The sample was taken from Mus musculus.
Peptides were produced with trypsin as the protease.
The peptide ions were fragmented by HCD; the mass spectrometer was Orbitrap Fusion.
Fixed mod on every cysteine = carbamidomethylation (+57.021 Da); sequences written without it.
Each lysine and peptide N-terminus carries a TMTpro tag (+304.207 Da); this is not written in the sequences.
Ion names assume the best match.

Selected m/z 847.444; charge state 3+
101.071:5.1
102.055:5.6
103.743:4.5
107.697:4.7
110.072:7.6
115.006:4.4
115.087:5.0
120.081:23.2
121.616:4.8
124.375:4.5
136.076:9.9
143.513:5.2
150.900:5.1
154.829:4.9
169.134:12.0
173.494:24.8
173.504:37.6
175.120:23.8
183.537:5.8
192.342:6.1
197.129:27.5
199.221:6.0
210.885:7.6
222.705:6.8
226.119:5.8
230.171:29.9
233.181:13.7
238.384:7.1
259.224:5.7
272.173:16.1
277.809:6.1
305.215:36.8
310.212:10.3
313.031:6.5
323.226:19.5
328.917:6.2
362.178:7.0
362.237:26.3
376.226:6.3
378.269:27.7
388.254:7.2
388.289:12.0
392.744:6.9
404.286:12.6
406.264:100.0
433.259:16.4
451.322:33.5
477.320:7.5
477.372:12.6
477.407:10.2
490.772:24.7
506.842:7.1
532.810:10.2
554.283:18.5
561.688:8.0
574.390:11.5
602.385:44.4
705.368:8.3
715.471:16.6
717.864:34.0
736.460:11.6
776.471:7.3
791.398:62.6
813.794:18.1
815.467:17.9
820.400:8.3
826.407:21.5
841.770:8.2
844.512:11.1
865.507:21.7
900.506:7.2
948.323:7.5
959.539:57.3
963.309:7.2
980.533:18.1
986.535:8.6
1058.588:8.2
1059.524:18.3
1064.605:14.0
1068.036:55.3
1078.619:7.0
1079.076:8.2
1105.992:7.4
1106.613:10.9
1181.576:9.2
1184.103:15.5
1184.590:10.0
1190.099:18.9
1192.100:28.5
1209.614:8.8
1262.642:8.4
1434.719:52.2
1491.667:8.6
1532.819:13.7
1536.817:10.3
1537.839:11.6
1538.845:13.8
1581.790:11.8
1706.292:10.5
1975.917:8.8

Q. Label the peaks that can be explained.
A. 175.120 y1 +R, 736.460 y3 +KE, 865.507 y4 +E, 433.259 y4 2+, 980.533 y5 +D, 490.772 y5 2+, 1209.614 y7 +ND, 1434.719 y9 +PQ, 717.864 y9 2+, 1581.790 y10 +F, 791.398 y10 2+, 1068.036 y15 2+, 406.264 b1 +T, 602.385 b3 +PV, 715.471 b4 +L, 844.512 b5 +E, 959.539 b6 +D, 1106.613 b7 +F, 1059.524 y15-NH3 2+, 378.269 a1, 574.390 a3, 1078.619 a7, 841.770 prec-NH3 3+, 169.134 int(PV-CO), 197.129 int(PV), 226.119 int(PQ), 310.212 int(PVL), 554.283 int(PVLED), 101.071 imm. Q, 102.055 imm. E, 120.081 imm. F, 305.215 intact tag

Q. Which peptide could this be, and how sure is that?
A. TPVLEDFPQNDDEKER, 0.99

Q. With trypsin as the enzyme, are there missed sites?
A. Missed sites: 1, after K14.

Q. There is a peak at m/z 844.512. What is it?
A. The ion b5 gives the peak at m/z 844.512; it corresponds to the first 5 residues (TPVLE), charge 1+.

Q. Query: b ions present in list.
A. b1, b3, b4, b5, b6 and b7.